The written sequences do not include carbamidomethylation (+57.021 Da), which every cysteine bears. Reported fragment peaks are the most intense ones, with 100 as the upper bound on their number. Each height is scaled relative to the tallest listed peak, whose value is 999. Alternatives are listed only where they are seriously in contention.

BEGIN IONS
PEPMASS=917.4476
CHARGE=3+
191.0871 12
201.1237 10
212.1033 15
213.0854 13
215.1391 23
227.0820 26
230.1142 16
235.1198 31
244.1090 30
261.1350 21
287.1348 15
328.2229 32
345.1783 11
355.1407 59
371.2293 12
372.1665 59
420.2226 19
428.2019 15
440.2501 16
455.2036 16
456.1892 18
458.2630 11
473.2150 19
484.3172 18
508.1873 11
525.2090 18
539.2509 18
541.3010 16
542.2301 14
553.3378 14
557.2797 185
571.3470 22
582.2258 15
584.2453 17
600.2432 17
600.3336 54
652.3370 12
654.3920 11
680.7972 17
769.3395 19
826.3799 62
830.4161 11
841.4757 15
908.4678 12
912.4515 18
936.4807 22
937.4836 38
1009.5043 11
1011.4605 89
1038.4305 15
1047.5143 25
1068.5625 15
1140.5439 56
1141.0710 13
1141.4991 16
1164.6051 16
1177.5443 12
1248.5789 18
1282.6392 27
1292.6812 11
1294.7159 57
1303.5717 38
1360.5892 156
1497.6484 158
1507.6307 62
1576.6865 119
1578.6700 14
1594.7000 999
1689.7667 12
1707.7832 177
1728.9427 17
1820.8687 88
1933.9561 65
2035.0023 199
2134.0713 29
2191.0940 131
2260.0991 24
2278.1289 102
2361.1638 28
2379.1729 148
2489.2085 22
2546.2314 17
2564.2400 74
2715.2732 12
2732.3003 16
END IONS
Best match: WGQTSGVTLLLPHGYEGQGPDHSSAR 0.99
Modifications: none
Molecular formula: C120H180N36O39
Explained intensity: 81%
Bonds covered: 18 of 25
Species: Streptomyces rimosus
Observed mass: 2749.321 Da
Order not fixed by the main ion series: Y15-E16, G17-Q18, G19-D21, S23-R26
Fragment annotation: y15 at 1594.7000; y19 at 2035.0023; y5 at 557.2797; y16 at 1707.7832; y14 at 1497.6484; y13 at 1360.5892; y23 at 2379.1729; y21 at 2191.0940; y15-H2O at 1576.6865; y22 at 2278.1289; y10 at 1011.4605; y17 at 1820.8687; y25 at 2564.2400; y18 at 1933.9561; y8 at 826.3799; b3 at 372.1665; b3-NH3 at 355.1407; y12 at 1303.5717; internal TLL at 328.2229; internal PH at 235.1198; b2 at 244.1090; y20 at 2134.0713; y23-H2O at 2361.1638; y25++ at 1282.6392; y22-H2O at 2260.0991; internal TL at 215.1391; y24-H2O at 2489.2085; y4 at 420.2226; b4 at 473.2150; b4-NH3 at 456.1892; b9-H2O at 912.4515; b6-NH3 at 600.2432; internal PHGYE at 584.2453; y25-H2O at 2546.2314; y13++ at 680.7972; internal QT at 230.1142; b4-H2O at 455.2036; internal GQT at 287.1348; internal QT-H2O at 212.1033; internal PD at 213.0854; internal GVTL at 371.2293; y16-H2O at 1689.7667; internal TSGV at 345.1783; internal VT at 201.1237

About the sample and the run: This sample is of Streptomyces rimosus subsp. rimosus origin. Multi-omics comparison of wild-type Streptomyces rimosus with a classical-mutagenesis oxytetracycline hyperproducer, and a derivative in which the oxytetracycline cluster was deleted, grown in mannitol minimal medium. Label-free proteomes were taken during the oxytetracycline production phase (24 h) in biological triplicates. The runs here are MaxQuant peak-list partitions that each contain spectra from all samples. Sample details: material: cells. Digestion enzyme: trypsin. Spectra from Q Exactive HF. The software merged each recognised isotope cluster into one peak at charge 1.